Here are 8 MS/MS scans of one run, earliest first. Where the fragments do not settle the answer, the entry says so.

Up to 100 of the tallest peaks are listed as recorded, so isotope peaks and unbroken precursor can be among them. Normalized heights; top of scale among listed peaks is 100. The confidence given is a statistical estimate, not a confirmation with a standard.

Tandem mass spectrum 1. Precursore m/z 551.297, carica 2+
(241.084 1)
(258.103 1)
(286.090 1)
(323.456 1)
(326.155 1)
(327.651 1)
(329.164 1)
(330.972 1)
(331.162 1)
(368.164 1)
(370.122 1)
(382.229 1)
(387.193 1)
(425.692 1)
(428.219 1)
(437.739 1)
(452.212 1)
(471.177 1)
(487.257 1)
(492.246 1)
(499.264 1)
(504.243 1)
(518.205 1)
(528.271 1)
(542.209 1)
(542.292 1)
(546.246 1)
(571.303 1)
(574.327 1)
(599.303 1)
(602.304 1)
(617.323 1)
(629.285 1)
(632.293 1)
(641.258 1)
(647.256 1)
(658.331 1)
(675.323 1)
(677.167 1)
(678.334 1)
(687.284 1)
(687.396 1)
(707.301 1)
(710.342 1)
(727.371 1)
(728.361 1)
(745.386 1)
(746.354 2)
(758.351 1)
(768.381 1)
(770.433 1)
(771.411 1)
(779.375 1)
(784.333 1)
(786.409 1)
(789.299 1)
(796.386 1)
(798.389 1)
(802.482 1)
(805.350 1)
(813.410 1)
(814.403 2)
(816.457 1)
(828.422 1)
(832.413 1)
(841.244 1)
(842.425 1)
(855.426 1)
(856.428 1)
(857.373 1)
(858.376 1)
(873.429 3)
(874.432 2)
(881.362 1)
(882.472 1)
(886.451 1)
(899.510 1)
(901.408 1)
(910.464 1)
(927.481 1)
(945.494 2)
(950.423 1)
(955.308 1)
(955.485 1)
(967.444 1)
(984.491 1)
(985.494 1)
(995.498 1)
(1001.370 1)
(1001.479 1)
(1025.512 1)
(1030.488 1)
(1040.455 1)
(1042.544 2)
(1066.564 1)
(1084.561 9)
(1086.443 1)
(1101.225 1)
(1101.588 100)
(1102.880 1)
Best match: REEIAQSIR
Estimated confidence: probable
Also possible: n/a
Matched peaks: 574.327 [y5+], 816.457 [y7+ +EI], 945.494 [y8+ +E], 528.271 [b4+], 599.303 [b5+ +A], 727.371 [b6+ +Q], 814.403 [b7+ +S], 927.481 [b8+ +I], 710.342 [b6-NH3+], 796.386 [b7-H2O+], 910.464 [b8-NH3+], 387.193 [a3+], 786.409 [a7+], 542.292 [prec-H2O++]

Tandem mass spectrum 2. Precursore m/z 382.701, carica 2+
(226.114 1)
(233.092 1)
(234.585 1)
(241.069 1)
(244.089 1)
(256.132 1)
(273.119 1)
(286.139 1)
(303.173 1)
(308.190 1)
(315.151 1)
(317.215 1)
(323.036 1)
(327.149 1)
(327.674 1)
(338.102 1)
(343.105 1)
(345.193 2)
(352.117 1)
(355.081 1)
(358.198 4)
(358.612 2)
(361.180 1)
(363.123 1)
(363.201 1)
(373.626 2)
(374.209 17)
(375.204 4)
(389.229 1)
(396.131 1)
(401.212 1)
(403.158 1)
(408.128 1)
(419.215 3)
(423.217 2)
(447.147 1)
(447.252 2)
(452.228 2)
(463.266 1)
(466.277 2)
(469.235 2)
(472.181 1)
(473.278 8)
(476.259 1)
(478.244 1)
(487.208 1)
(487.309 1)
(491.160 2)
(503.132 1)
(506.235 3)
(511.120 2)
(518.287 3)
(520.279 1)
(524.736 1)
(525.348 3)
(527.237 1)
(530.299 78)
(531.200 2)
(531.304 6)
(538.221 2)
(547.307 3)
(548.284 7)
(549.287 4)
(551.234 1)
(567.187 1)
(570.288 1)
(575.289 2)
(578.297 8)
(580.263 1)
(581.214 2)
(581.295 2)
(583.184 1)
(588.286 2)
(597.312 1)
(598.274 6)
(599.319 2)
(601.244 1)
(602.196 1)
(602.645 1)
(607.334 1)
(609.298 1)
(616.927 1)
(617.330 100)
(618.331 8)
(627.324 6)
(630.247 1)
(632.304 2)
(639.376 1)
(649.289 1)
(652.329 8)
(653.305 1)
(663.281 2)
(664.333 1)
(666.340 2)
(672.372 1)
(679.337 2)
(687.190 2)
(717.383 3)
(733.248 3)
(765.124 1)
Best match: FSGVAAGR
Estimated confidence: possible
Also possible: n/a
Matched peaks: 303.173 [y3+ +AGR], 374.209 [y4+ +A], 473.278 [y5+ +V], 530.299 [y6+ +G], 617.330 [y7+ +S], 599.319 [y7-H2O+], 531.304 [y6+ 13C], 618.331 [y7+ 13C]

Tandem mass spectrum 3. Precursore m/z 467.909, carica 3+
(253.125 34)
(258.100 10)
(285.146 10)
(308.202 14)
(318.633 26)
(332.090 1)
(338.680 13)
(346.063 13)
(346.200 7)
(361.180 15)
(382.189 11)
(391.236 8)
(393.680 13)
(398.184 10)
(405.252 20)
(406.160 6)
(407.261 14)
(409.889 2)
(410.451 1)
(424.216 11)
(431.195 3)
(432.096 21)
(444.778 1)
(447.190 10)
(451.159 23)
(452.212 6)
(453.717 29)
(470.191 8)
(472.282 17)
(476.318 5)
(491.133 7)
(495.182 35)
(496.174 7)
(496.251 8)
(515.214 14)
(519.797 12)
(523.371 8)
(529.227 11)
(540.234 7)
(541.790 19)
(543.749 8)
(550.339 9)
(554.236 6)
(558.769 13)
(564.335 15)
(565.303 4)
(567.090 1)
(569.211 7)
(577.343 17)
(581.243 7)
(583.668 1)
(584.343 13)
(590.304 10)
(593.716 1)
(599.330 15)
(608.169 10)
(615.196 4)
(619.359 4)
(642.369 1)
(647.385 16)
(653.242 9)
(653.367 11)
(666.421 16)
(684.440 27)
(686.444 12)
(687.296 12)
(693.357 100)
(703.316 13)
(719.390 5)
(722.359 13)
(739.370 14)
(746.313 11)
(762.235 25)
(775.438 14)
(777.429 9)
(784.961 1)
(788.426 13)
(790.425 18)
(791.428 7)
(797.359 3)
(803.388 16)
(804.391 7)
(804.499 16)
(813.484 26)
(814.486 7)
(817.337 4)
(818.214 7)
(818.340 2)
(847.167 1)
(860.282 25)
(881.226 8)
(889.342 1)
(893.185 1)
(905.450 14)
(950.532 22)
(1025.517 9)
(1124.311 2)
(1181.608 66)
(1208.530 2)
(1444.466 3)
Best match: GYGSSHEVLSLPR
Estimated confidence: possible
Also possible: n/a
Matched peaks: 472.282 [y4+], 684.440 [y6+ +VL], 813.484 [y7+ +E], 950.532 [y8+ +H], 1181.608 [y11+ +GSS], 817.337 [b8+], 666.421 [y6-H2O+], 814.486 [y7+ 13C], 818.340 [b8+ 13C]

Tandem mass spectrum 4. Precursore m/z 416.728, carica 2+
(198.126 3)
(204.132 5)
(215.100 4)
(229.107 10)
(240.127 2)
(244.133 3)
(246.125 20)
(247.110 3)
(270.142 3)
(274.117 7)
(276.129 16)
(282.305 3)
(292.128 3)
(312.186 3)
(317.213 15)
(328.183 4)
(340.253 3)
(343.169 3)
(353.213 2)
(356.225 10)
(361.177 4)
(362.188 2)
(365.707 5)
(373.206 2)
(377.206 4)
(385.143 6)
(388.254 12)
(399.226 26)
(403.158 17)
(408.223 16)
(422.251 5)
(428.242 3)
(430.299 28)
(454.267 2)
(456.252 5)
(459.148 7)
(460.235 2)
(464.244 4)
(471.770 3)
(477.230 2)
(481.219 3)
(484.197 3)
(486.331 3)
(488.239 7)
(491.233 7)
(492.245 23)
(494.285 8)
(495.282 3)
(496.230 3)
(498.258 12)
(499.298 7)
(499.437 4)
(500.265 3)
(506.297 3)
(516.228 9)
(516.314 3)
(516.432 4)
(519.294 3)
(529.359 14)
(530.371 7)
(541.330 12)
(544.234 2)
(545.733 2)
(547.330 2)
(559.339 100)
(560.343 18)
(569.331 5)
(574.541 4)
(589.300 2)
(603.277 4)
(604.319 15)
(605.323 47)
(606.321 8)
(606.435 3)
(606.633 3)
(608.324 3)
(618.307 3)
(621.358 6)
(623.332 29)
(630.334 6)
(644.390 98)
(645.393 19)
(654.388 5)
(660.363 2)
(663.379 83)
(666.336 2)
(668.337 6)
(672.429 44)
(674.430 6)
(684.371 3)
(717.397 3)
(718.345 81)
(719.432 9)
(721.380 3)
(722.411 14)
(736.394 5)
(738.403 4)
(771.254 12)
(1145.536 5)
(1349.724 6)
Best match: C(cam)LEILGK
Estimated confidence: probable
Also possible: n/a
Matched peaks: 204.132 [y2+ +GK], 317.213 [y3+ +L], 430.299 [y4+ +I], 559.339 [y5+ +E], 672.429 [y6+ +L], 274.117 [b2+ +C(cam)L], 403.158 [b3+ +E], 541.330 [y5-H2O+], 385.143 [b3-H2O+], 668.337 [b6-H2O+], 246.125 [a2+], 408.223 [prec-NH3++], 560.343 [y5+ 13C]

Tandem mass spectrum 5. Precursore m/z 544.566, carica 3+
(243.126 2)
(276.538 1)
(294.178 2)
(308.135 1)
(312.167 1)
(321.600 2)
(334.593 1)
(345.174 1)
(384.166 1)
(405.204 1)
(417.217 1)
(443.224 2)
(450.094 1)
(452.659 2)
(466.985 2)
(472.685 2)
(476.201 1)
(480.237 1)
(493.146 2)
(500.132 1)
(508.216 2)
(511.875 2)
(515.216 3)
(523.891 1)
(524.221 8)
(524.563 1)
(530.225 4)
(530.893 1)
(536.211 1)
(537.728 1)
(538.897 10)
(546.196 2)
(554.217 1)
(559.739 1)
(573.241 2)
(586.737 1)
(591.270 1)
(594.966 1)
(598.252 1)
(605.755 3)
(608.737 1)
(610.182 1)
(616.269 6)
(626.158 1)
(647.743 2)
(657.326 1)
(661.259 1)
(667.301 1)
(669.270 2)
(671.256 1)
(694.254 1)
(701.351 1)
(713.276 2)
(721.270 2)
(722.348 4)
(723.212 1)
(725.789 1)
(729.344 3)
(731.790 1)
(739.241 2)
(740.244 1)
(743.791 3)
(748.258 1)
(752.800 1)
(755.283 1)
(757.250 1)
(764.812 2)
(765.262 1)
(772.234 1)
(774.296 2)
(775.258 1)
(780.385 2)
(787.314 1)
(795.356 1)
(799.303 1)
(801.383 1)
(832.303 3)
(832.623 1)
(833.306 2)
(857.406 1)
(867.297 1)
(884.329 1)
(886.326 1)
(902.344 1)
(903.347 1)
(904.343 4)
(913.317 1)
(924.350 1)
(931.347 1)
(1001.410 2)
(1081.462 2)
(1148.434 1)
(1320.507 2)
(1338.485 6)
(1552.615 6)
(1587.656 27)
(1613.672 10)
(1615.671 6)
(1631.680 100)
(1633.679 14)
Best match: no peptide assigned

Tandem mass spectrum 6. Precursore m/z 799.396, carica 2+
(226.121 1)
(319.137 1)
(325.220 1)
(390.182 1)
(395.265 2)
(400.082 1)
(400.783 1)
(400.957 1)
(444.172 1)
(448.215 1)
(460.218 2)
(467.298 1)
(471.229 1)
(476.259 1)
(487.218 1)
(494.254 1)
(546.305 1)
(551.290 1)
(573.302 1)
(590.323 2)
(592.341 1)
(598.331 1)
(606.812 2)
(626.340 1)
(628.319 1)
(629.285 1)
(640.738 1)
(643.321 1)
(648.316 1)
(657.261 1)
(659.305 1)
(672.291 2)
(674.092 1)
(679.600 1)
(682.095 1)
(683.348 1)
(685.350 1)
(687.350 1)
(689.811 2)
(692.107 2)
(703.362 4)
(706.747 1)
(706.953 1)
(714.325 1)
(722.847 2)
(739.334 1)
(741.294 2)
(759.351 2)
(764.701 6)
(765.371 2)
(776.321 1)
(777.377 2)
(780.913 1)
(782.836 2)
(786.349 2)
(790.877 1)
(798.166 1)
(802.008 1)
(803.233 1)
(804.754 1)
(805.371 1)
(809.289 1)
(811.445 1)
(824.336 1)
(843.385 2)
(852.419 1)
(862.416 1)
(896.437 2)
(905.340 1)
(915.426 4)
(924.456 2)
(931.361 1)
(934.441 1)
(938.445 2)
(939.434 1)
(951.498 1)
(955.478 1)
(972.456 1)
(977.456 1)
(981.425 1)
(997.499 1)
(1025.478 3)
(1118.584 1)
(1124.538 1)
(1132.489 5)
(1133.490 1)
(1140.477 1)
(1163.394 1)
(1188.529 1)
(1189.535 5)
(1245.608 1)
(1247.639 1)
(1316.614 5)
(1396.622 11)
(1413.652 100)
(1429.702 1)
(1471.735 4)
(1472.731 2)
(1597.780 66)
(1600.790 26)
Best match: not identified

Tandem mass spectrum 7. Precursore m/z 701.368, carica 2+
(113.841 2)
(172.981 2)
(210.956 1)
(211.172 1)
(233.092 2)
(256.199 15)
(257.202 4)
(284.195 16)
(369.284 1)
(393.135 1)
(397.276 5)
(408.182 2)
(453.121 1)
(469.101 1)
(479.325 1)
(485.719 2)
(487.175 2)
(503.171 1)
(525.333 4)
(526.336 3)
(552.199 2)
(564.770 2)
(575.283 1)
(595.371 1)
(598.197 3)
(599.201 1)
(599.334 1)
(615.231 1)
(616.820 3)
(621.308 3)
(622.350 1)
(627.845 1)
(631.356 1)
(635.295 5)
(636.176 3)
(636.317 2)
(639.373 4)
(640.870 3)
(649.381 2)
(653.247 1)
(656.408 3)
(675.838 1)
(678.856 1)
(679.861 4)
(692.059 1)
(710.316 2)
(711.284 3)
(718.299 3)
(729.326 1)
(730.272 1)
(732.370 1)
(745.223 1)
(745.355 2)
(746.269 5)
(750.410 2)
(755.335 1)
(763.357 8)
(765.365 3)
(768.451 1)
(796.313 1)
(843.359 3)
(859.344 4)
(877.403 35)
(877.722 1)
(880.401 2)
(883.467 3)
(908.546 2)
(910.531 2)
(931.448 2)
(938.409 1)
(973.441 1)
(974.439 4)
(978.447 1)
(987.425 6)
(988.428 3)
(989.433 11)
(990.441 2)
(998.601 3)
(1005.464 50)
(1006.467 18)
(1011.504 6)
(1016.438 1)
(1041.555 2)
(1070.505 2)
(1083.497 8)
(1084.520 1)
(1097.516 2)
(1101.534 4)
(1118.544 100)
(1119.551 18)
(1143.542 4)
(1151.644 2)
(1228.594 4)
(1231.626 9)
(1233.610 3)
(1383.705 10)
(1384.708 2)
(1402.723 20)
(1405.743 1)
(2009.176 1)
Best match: AIVLQELSNVC(cam)R
Estimated confidence: unlikely
Also possible: n/a
Matched peaks: 635.295 [y5+], 877.403 [y7+ +EL], 1005.464 [y8+ +Q], 1118.544 [y9+ +L], 284.195 [b3+ +AIV], 397.276 [b4+ +L], 525.333 [b5+ +Q], 1101.534 [y9-NH3+], 256.199 [a3+], 369.284 [a4+], 257.202 [a3+ 13C], 526.336 [b5+ 13C], 1006.467 [y8+ 13C], 1119.551 [y9+ 13C]

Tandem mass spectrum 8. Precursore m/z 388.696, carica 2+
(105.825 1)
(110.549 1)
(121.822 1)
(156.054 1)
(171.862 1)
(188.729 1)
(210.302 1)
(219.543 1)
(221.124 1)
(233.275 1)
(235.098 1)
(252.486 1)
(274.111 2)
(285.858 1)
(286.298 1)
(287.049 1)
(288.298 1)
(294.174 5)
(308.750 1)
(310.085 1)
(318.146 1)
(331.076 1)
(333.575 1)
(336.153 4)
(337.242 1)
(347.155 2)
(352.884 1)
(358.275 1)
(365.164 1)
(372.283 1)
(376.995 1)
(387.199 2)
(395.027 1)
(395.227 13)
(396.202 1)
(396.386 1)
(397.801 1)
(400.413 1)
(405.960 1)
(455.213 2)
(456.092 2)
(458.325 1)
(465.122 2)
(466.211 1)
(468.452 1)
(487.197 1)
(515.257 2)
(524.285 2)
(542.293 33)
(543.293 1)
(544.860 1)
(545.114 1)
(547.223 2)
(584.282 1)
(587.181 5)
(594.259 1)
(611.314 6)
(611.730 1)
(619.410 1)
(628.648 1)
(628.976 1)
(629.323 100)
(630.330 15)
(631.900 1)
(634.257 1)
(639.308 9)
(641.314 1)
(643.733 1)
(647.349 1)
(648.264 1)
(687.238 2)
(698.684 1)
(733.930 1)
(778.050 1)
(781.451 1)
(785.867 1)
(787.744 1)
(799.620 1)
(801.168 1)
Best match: none found

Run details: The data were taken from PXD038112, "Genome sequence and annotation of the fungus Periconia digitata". The sample originates from Periconia digitata. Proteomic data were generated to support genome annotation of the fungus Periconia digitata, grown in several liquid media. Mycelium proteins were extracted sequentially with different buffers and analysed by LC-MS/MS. The sample: strain: Y3 (CNCM I-4278); material: mycelium. The proteins were cleaved with trypsin. Acquisition was done on timsTOF Pro.